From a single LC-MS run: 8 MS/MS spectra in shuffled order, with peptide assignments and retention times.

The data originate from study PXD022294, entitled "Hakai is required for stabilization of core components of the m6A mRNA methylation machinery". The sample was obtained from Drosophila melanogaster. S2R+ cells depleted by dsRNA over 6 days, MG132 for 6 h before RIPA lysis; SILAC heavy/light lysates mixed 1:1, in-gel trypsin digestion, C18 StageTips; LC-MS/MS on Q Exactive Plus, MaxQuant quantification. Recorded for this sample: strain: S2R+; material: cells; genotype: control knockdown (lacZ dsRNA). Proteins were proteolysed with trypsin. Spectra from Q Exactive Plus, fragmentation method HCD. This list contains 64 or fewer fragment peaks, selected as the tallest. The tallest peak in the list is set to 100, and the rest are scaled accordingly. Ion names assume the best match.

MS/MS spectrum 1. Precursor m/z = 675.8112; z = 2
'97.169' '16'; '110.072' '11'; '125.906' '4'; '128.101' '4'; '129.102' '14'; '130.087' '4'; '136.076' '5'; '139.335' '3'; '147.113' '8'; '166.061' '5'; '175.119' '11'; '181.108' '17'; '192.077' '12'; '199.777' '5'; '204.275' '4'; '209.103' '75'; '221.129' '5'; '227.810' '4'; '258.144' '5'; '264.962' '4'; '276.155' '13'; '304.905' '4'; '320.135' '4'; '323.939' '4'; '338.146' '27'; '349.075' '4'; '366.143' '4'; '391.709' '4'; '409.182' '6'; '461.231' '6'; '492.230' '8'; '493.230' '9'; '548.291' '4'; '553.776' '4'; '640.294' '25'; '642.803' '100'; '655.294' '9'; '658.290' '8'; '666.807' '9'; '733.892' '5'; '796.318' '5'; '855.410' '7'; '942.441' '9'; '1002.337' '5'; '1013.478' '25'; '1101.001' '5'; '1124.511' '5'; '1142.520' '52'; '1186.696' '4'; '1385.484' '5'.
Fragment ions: 147.113 y1 +K | 276.155 y2 +E | 492.230 y4 +SE | 655.294 y5 +Y | 855.410 y7 +SL | 942.441 y8 +S | 1013.478 y9 +A | 1142.520 y10 +E | 640.294 y11(2+) +H | 209.103 b2 +AH | 338.146 b3 +E | 409.182 b4 +A | 129.102 y1-H2O | 130.087 y1-NH3 | 258.144 y2-H2O | 1124.511 y10-H2O | 320.135 b3-H2O | 181.108 a2 | 666.807 precursor-H2O(2+) | 493.230 int(LYSE) | 110.072 immonium H | 136.076 immonium Y
Rank 1: AHEASSLYSEEK (secure, 99%)
Retention time: 40.6 min

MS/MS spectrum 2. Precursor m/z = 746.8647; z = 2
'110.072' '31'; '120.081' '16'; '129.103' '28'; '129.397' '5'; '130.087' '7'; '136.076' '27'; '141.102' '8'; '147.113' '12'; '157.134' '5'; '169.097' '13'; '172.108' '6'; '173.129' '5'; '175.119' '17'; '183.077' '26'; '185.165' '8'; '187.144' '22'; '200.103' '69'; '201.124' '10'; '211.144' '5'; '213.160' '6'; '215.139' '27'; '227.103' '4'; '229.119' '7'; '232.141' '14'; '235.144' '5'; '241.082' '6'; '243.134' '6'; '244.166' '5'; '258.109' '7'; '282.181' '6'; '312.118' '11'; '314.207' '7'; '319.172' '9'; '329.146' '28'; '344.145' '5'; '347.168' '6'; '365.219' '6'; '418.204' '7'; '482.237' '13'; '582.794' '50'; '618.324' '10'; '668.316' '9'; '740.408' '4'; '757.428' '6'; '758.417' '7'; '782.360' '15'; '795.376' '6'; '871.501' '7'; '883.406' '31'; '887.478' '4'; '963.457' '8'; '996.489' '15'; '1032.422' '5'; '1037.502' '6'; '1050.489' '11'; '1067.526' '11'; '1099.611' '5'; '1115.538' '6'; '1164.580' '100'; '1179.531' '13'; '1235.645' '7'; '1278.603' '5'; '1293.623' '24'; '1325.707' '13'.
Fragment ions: 175.119 y1 +R | 232.141 y2 +G | 319.172 y3 +S | 482.237 y4 +Y | 668.316 y5 +W | 782.360 y6 +N | 883.406 y7 +T | 996.489 y8 +L | 1067.526 y9 +A | 1164.580 y10 +P | 582.794 y10(2+) | 1293.623 y11 +E | 200.103 b2 +AQ | 329.146 b3 +E | 183.077 b2-NH3 | 312.118 b3-NH3 | 172.108 a2 | 141.102 int(PA-CO) | 169.097 int(PA) | 187.144 int(LT-CO) | 215.139 int(LT) | 227.103 int(EP) | 258.109 int(QE) | 282.181 int(PAL) | 136.076 immonium Y
Rank 1: AQEPALTNWYSGR (secure, 99%)
Retention time: 126.3 min

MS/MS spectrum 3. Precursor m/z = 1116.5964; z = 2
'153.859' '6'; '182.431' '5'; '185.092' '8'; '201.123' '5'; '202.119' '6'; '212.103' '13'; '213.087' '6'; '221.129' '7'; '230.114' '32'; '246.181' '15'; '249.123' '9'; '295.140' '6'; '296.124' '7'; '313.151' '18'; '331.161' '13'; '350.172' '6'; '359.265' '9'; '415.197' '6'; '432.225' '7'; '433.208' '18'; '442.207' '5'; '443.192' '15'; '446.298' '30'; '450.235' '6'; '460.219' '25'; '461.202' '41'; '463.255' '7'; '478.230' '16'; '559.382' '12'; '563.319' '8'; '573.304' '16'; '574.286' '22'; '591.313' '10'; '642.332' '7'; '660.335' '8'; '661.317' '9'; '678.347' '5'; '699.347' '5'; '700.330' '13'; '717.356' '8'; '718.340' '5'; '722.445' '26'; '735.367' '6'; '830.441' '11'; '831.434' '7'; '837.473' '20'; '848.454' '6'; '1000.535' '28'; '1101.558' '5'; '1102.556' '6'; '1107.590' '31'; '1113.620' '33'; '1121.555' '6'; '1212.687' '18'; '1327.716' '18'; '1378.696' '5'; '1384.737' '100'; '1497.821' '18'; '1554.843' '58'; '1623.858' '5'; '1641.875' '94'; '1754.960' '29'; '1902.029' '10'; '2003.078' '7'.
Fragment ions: 246.181 y2 +VK | 359.265 y3 +I | 446.298 y4 +S | 559.382 y5 +L | 722.445 y6 +Y | 837.473 y7 +D | 1000.535 y8 +Y | 1113.620 y9 +L | 1212.687 y10 +V | 1327.716 y11 +D | 1384.737 y12 +G | 1497.821 y13 +L | 1554.843 y14 +G | 1641.875 y15 +S | 1754.960 y16 +L | 1902.029 y17 +F | 2003.078 y18 +T | 230.114 b2 +QT | 331.161 b3 +T | 478.230 b4 +F | 591.313 b5 +L | 678.347 b6 +S | 735.367 b7 +G | 848.454 b8 +L | 1623.858 y15-H2O | 212.103 b2-H2O | 213.087 b2-NH3 | 313.151 b3-H2O | 460.219 b4-H2O | 461.202 b4-NH3 | 573.304 b5-H2O | 574.286 b5-NH3 | 660.335 b6-H2O | 661.317 b6-NH3 | 717.356 b7-H2O | 718.340 b7-NH3 | 830.441 b8-H2O | 1101.558 b11-H2O | 1378.696 b13-NH3 | 202.119 a2 | 450.235 a4 | 563.319 a5 | 1107.590 precursor-H2O(2+) | 201.123 int(LS) | 221.129 int(TF-CO) | 249.123 int(TF) | 350.172 int(TTF) | 463.255 int(TTFL) | 1102.556 b11-H2O+i
Rank 1: QTTFLSGLGDVLYDYLSIVK (secure, 99%)
Retention time: 219.4 min

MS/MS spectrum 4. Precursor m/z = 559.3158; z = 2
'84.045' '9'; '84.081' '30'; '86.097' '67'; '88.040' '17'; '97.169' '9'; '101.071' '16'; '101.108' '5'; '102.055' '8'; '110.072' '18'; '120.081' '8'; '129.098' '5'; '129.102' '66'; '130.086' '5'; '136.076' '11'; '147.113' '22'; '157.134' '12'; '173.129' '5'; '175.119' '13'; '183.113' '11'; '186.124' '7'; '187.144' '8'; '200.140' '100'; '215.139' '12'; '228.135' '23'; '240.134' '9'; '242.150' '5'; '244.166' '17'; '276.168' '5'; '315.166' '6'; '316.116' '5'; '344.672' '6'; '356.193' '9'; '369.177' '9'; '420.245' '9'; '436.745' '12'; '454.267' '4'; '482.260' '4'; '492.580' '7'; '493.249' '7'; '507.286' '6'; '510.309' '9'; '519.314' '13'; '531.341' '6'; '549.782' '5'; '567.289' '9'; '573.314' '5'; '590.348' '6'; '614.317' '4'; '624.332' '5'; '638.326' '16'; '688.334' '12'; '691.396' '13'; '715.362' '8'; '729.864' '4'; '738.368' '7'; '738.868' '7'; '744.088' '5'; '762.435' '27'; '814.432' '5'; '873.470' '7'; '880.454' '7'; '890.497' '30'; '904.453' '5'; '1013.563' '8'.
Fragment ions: 147.113 y1 +K | 420.245 y4 +TTA | 519.314 y5 +V | 590.348 y6 +A | 691.396 y7 +T | 762.435 y8 +A | 890.497 y9 +Q | 228.135 b2 +NI | 356.193 b3 +Q | 129.102 y1-H2O | 130.086 y1-NH3 | 873.470 y9-NH3 | 436.745 y9-H2O(2+) | 200.140 a2 | 242.150 int(IQ) | 84.045 immonium Q-NH3 | 84.081 immonium K-NH3 | 86.097 immonium L/I | 101.071 immonium Q | 101.108 immonium K
Rank 1: NIQATAVTTAK (secure, 99%)
Retention time: 56.1 min

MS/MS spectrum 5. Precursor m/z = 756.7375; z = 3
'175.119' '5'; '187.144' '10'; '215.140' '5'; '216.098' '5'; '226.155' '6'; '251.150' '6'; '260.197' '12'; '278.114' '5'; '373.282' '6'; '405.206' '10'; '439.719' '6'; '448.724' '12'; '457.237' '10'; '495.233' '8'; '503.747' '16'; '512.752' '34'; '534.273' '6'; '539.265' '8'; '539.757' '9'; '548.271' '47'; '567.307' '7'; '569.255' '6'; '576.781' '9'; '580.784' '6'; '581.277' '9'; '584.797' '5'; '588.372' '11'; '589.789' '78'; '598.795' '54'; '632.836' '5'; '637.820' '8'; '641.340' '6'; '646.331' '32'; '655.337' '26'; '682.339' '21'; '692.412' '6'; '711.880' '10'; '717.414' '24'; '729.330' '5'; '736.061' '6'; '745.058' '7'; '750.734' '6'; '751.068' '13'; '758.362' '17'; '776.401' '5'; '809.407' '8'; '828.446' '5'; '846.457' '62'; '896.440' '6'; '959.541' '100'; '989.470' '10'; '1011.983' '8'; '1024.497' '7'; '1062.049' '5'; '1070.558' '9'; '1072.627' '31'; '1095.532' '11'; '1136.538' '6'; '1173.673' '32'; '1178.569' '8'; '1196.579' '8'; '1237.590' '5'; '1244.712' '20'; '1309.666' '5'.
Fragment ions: 260.197 y2 +LK | 373.282 y3 +I | 187.144 y3(2+) | 588.372 y5 +NT | 717.414 y6 +E | 846.457 y7 +E | 959.541 y8 +L | 1072.627 y9 +I | 1173.673 y10 +T | 1244.712 y11 +A | 1070.558 y19(2+) | 226.155 b2 +KP | 567.307 b5 +FGH | 809.407 b7 +NQ | 405.206 b7(2+) | 896.440 b8 +S | 448.724 b8(2+) | 1024.497 b9 +Q | 512.752 b9(2+) | 1095.532 b10 +A | 548.271 b10(2+) | 1196.579 b11 +T | 598.795 b11(2+) | 1309.666 b12 +I | 655.337 b12(2+) | 711.880 b13(2+) +L | 776.401 b14(2+) +E | 828.446 y7-H2O | 1062.049 y19-NH3(2+) | 439.719 b8-H2O(2+) | 503.747 b9-H2O(2+) | 539.265 b10-H2O(2+) | 539.757 b10-NH3(2+) | 1178.569 b11-H2O | 589.789 b11-H2O(2+) | 646.331 b12-H2O(2+) | 750.734 precursor-H2O(3+) | 751.068 precursor-NH3(3+) | 215.140 int(TI) | 216.098 int(QS)
Rank 1: KPFGHNQSQATILEENTILK (secure, 99%)
Retention time: 117.0 min

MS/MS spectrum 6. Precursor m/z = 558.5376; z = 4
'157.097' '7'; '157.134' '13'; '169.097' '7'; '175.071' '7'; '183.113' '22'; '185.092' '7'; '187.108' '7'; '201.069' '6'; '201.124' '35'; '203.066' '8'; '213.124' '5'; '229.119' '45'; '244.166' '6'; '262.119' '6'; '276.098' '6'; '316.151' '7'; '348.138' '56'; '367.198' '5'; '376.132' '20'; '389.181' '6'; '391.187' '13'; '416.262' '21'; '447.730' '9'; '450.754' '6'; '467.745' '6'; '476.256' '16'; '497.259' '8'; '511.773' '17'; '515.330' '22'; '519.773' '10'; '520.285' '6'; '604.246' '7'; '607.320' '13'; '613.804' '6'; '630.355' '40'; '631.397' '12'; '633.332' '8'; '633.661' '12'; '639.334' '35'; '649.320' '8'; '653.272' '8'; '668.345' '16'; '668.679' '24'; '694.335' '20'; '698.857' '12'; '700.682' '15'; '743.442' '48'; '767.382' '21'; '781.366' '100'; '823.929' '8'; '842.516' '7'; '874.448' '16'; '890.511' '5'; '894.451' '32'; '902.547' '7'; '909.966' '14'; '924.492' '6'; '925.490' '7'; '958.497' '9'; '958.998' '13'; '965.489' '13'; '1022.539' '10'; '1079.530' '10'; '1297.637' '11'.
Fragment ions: 694.335 y4 | 781.366 y5 +S | 391.187 y5(2+) | 894.451 y6 +L | 447.730 y6(2+) | 965.489 y7 +A | 1079.530 y8 +N | 613.804 y9(2+) +F | 1297.637 y10 +A | 649.320 y10(2+) | 698.857 y11(2+) +V | 767.382 y12(2+) +H | 823.929 y13(2+) +L | 874.448 y14(2+) +T | 909.966 y15(2+) +A | 958.497 y16(2+) +P | 639.334 y16(3+) | 668.345 y17(3+) +S | 229.119 b2 +LD | 316.151 b3 +S | 201.124 a2 | 157.097 int(SP-CO) | 169.097 int(PA) | 175.071 int(DS-CO) | 185.092 int(SP) | 203.066 int(DS) | 262.119 int(FN) | 520.285 int(PATLH) | 668.679 y17(3+)+i | 958.998 y16(2+)+i
Rank 1: LDSPATLHVAFNALSC(nem)YRK (secure, 99%)
Retention time: 174.0 min

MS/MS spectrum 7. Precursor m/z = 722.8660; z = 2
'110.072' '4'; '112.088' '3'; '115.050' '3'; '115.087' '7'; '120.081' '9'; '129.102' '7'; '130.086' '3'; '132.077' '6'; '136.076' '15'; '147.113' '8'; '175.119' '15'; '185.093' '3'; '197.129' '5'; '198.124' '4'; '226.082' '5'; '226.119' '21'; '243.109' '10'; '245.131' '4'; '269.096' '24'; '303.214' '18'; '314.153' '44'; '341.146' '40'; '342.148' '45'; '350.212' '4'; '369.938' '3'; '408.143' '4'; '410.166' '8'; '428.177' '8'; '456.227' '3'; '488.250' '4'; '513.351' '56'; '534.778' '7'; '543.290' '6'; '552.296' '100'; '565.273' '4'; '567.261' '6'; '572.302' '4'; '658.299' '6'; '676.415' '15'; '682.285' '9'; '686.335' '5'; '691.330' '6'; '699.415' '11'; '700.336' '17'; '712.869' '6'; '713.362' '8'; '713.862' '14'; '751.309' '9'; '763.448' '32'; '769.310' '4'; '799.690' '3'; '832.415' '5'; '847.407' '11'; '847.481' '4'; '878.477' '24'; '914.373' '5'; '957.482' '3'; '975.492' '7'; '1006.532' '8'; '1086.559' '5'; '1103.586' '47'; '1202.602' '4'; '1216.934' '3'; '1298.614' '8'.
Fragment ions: 147.113 y1 +K | 303.214 y2 +R | 513.351 y4 +PI | 676.415 y5 +Y | 763.448 y6 +S | 878.477 y7 +D | 1006.532 y8 +Q | 1103.586 y9 +P | 552.296 y9(2+) | 342.148 b2 +C(nem)L | 567.261 b4 +PQ | 682.285 b5 +D | 1298.614 b10 | 129.102 y1-H2O | 130.086 y1-NH3 | 1086.559 y9-NH3 | 543.290 y9-H2O(2+) | 751.309 b6-H2O | 914.373 b7-H2O | 314.153 a2 | 713.862 precursor-H2O(2+) | 198.124 int(PQ-CO) | 226.119 int(PQ) | 341.146 int(PQD) | 428.177 int(PQDS) | 112.088 immonium R-NH3 | 136.076 immonium Y
Rank 1: C(nem)LPQDSYPIRK (secure, 99%)
Retention time: 126.2 min

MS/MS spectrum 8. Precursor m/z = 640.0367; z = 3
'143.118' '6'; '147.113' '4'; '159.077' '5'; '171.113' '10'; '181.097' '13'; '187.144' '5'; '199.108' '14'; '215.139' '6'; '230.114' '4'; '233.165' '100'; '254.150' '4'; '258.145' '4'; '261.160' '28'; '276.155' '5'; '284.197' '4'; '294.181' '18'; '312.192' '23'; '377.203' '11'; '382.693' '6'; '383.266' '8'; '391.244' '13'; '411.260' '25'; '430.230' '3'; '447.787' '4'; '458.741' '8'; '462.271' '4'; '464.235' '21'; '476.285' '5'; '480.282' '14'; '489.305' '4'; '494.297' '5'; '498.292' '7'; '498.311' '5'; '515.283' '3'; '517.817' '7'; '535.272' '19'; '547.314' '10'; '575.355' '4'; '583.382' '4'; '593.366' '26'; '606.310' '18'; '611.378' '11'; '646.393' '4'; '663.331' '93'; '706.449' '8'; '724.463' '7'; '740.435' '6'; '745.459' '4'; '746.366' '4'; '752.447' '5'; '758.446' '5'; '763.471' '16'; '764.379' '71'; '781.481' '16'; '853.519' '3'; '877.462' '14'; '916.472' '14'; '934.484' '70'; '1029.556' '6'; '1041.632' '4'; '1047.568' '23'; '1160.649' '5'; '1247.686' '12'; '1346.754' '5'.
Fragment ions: 147.113 y1 +K | 276.155 y2 +E | 377.203 y3 +T | 464.235 y4 +S | 535.272 y5 +A | 606.310 y6 +A | 663.331 y7 +G | 764.379 y8 +T | 382.693 y8(2+) | 877.462 y9 +L | 934.484 y10 +G | 1047.568 y11 +L | 1160.649 y12 +I | 1247.686 y13 +S | 1346.754 y14 +V | 261.160 b2 +FI | 758.446 b7 | 1041.632 b10 +ILG | 258.145 y2-H2O | 746.366 y8-H2O | 430.230 y9-H2O(2+) | 916.472 y10-H2O | 458.741 y10-H2O(2+) | 1029.556 y11-H2O | 515.283 y11-H2O(2+) | 740.435 b7-H2O | 853.519 b8-H2O | 233.165 a2 | 143.118 int(LG-CO) | 159.077 int(TG) | 171.113 int(LG) | 181.097 int(PT-H2O) | 187.144 int(TI-CO) | 199.108 int(PT) | 215.139 int(TI) | 230.114 int(TGA) | 284.197 int(ILG) | 294.181 int(IPT-H2O) | 312.192 int(IPT) | 411.260 int(PTIV) | 498.292 int(PTIVS) | 611.378 int(PTIVSI)
Rank 1: FIPTIVSILGLTGAASTEK (secure, 99%)
Retention time: 215.7 min